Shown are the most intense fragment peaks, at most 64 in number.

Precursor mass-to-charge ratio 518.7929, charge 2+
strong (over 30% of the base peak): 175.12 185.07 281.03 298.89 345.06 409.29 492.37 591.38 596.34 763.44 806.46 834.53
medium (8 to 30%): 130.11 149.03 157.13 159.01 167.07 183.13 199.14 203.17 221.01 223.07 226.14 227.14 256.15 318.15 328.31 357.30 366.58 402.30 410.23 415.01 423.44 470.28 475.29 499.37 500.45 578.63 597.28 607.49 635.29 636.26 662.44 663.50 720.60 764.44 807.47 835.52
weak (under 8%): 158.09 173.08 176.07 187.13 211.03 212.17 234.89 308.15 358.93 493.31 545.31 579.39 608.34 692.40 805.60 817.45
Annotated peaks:
m/z 345.06: y3 +GLR
m/z 492.37: y4 +F
m/z 591.38: y5 +V
m/z 662.44: y6 +A
m/z 763.44: y7 +T
m/z 834.53: y8 +A
m/z 203.17: b2 +TT
m/z 545.31: b6
m/z 692.40: b7 +F
m/z 157.13: y1-H2O
m/z 475.29: y4-NH3
m/z 817.45: y8-NH3
m/z 185.07: b2-H2O
m/z 256.15: b3-H2O
m/z 175.12: y1 or a2
m/z 493.31: y4 M+1
m/z 663.50: y6 M+1
m/z 764.44: y7 M+1
m/z 835.52: y8 M+1
Plausible peptides: {"TTATAVFGLR": "secure"}
PTMs: none | Theoretical neutral mass: 1035.5713 Da | Precursor error: -0.0 ppm | Cleavages seen: 6 of 9 | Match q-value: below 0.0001 | Taxon: Mycolicibacterium smegmatis | Order not fixed by the main ion series: G8-R10

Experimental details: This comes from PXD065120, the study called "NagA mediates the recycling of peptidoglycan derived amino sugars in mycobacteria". Species sampled: Mycolicibacterium smegmatis. Sample details: material: whole cells; medium: Middlebrook 7H9; time: mid-exponential phase (OD600 0.8); genotype: nagA deletion mutant. For digestion, trypsin was used. Instrument for these spectra: Orbitrap Fusion. Fragment m/z values are accurate only to about 0.5.